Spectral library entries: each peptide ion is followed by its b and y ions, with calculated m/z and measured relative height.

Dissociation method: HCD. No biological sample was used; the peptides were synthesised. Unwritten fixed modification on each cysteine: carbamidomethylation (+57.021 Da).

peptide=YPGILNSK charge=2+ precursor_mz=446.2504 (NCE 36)
<peaks>
631.377 100 y6,
364.719 65 y7++,
348.188 53 y3,
461.272 53 y4,
234.145 35 y2,
728.430 26 y7,
574.356 19 y5,
147.113 16 y1,
261.123 9 b2,
318.145 7 b3
</peaks>

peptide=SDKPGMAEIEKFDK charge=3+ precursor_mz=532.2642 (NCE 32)
<peaks>
632.816 100 y11++,
666.346 35 y5,
779.430 27 y6,
409.208 21 y3,
537.303 19 y4,
147.113 17 y1,
816.356 17 b8,
908.472 16 y7,
979.509 15 y8,
616.276 14 b6,
687.313 13 b7,
262.140 12 y2,
584.289 12 y10++,
696.863 12 y12++,
1167.571 11 y10,
390.219 10 y6++,
203.066 8 b2,
490.258 8 y8++,
1110.550 5 y9,
555.779 4 y9++,
724.840 4 b13++,
331.161 3 b3,
408.681 3 b8++,
754.377 3 y13++,
269.155 2 y4++,
308.642 2 b6++,
333.676 2 y5++,
344.160 2 b7++,
454.740 2 y7++,
929.440 2 b9,
1058.482 2 b10,
1264.624 2 y11,
428.214 1 b4
</peaks>

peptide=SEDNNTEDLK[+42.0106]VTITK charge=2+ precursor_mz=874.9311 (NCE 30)
<peaks>
462.292 100 y4,
248.160 68 y2,
561.361 52 y5,
959.577 45 y8,
1088.620 45 y9,
731.466 41 y6,
217.082 37 b2,
1189.667 34 y10,
361.245 25 y3,
844.550 23 y7,
332.109 21 b3,
147.113 18 y1,
1303.710 12 y11,
446.152 11 b4,
560.195 11 b5,
661.242 7 b6,
1417.753 4 y12,
1532.780 4 y13,
905.312 3 b8,
1018.396 3 b9,
1188.501 1 b10
</peaks>

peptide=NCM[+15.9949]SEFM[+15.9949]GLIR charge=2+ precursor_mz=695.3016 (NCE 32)
<peaks>
968.487 100 y8,
275.081 96 b2,
752.412 76 y6,
458.309 69 y4,
175.119 51 y1,
605.344 47 y5,
288.203 41 y2,
881.455 40 y7,
1115.522 38 y9,
422.116 24 b3,
638.280 15 y10++,
401.287 9 y3,
509.148 6 b4,
376.710 4 y6++,
558.265 4 y9++,
638.191 2 b5,
785.259 2 b6,
303.176 1 y5++,
1102.400 1 b9
</peaks>

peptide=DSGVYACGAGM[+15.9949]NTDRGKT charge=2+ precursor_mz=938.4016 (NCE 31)
<peaks>
359.156 100 b4,
759.327 76 y14++,
1283.547 67 y12,
1123.516 59 y11,
1354.584 55 y13,
260.088 45 b3,
461.283 41 y4,
995.457 39 y9,
1517.647 35 y14,
522.219 33 b5,
677.796 33 y13++,
593.257 29 b6,
642.277 29 y12++,
880.888 29 y17++,
837.372 22 y16++,
791.401 16 y7,
1066.495 14 y10,
753.287 12 b7,
203.066 8 b2,
305.182 8 y3,
576.310 8 y5,
677.358 8 y6,
248.160 6 y2,
808.861 6 y15++,
878.872 6 b17++,
810.309 4 b8,
562.262 2 y11++
</peaks>

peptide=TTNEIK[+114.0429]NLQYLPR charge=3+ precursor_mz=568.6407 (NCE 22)
<peaks>
751.410 100 y11++,
548.319 65 y4,
676.378 42 y5,
203.103 28 b2,
629.867 23 y9++,
573.325 21 y8++,
272.172 18 y2,
694.388 18 y10++,
385.256 15 y3,
446.188 15 b4,
559.272 15 b5,
578.801 13 b9++,
514.772 12 b8++,
452.256 7 y7++,
789.462 7 y6,
801.934 7 y12++,
903.505 7 y7,
915.453 7 b7,
395.235 6 y6++,
801.410 6 b6,
660.333 5 b10++,
1028.537 5 b8,
458.230 4 b7++,
338.692 3 y5++,
317.146 2 b3
</peaks>

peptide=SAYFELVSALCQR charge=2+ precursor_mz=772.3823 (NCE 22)
<peaks>
734.361 100 y6,
833.430 50 y7,
463.208 33 y3,
647.329 33 y5,
576.292 32 y4,
711.335 27 b6,
946.514 26 y8,
810.403 25 b7,
1075.556 20 y9,
322.140 17 b3,
598.251 15 b5,
1222.625 10 y10,
469.208 8 b4,
897.435 8 b8,
303.178 6 y2,
1081.556 5 b10,
175.119 4 y1,
611.816 4 y10++,
968.472 4 b9,
159.076 1 b2,
1241.587 1 b11
</peaks>